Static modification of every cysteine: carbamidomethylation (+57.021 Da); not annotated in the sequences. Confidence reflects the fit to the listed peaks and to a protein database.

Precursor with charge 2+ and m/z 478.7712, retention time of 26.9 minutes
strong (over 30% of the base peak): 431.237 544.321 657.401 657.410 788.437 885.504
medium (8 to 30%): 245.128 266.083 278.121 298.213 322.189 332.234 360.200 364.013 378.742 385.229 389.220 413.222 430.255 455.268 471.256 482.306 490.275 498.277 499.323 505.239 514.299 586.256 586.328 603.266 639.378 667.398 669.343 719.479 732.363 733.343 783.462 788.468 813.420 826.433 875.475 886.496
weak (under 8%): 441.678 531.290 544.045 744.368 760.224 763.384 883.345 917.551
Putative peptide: APMLIANAR, probability 99%
Calculated monoisotopic mass: 955.5273 Da
Matched intensity: 38%
Bond coverage: 5 of 8
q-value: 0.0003
Protein match: Glycerophosphotransferase-related protein (CCNA_01225, A0A0H3C7F6)
Position in protein: 84-92
Species: Caulobacter vibrioides
Neutral mass: 955.528 Da
Interpreted peaks:
298.213,int. LIA
360.200,y3+
385.229,a4+
413.222,b4+
431.237,y4+
455.268,int. PMLI
544.321,y5+
657.401,y6+
885.504,y8+

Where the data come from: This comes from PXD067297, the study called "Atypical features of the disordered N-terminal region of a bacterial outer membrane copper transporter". The biological source of the sample is Caulobacter vibrioides NA1000. Experimental condition: strain: NA1000; medium: PYE. Digestion protease: trypsin. Measured on timsTOF Pro.